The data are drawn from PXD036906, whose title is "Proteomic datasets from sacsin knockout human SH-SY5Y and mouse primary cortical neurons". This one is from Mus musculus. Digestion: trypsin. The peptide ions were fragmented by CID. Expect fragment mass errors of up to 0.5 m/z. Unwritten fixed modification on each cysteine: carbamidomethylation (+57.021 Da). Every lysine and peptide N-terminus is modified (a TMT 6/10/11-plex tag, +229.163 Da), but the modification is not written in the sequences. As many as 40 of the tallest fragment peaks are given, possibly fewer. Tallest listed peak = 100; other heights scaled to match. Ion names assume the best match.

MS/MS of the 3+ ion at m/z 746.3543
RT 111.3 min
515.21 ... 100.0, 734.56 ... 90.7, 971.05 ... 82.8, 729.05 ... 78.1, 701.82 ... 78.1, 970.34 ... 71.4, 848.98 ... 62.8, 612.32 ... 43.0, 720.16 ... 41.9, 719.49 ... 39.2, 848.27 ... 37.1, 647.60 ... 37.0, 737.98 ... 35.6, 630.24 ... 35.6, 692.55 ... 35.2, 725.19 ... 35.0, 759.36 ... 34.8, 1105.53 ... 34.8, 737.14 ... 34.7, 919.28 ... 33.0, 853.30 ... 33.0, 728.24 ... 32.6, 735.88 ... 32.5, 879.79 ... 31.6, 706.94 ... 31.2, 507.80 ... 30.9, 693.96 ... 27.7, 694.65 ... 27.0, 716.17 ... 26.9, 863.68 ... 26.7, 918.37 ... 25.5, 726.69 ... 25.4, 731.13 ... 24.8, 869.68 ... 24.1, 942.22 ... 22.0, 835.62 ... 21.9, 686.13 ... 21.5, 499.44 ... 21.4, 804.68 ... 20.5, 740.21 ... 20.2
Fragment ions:
m/z 515.21: y4
m/z 630.24: y5
m/z 869.68: y14++
m/z 919.28: y15++
m/z 612.32: b4
m/z 759.36: b5
m/z 1105.53: b7
Proposed peptides: {"GLVIFCWGDDTNDPENR": "high, 90%"}
Formula: C94[13C]4H146N25[15N]O32S | Theoretical neutral mass: 2236.0422 Da | Bond coverage: 7 of 16 | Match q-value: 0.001 | Protein match: Glycerophosphocholine phosphodiesterase GPCPD1 (Gpcpd1, Q8C0L9) | Order not shown by the fragments: G1-L2, C6-W7, G8-N12, P14-R17